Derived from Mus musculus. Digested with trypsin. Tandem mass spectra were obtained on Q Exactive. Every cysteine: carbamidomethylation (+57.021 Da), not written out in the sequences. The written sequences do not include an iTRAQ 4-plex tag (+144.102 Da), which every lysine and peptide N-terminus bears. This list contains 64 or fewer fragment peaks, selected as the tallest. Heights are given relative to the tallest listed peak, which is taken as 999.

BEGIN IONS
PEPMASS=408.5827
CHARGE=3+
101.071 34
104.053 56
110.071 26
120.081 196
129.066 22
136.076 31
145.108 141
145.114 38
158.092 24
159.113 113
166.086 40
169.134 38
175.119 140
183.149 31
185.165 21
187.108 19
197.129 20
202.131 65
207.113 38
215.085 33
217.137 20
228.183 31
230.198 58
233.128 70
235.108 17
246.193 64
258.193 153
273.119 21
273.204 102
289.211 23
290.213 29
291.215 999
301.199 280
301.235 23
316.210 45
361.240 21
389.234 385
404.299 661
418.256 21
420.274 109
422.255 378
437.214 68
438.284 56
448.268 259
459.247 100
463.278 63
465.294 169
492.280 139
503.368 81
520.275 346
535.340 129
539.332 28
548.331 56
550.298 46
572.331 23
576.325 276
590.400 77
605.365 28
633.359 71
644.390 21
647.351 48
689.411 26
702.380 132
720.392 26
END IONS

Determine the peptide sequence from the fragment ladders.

Precursor m/z = 408.5827, charge = 3+, neutral mass = 1222.726 Da.

y ladder, read from the C-terminal end, beginning with water plus a proton (19.018):
y1 291.215: +272.197 = K(+144.10)
y2 422.255: +131.040 = M
y3 535.340: +113.085 = L/I
The gap from the last y ion to the whole peptide (MH+) is 688.39, which corresponds to unidentified residues

Reading the b ions from the N-terminus, with a proton (1.007) as the start:
b1 202.131: +201.124 = G with the terminal +144.10
b2 301.199: +99.068 = V
b3 448.268: +147.069 = F
b4 576.325: +128.057 = Q
b5 689.411: +113.086 = L/I
Gap from the last b ion to MH+ - H2O: 516.31 = unidentified residues

The spectrum matches GVFQILMK, whose calculated mass is 1222.735 Da. These steps cannot tell L from I.

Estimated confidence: highly likely, 90%
Labelled peaks: imm Q at 101.071; imm M at 104.053; imm F at 120.081; cleaved tag at 145.108; b_1 at 202.131; a_2 at 273.204; y_1 at 291.215; b_2 at 301.199; a_3 at 420.274; y_2 at 422.255; b_3 at 448.268; y_3 at 535.340; a_4 at 548.331; b_4 at 576.325; b_5 at 689.411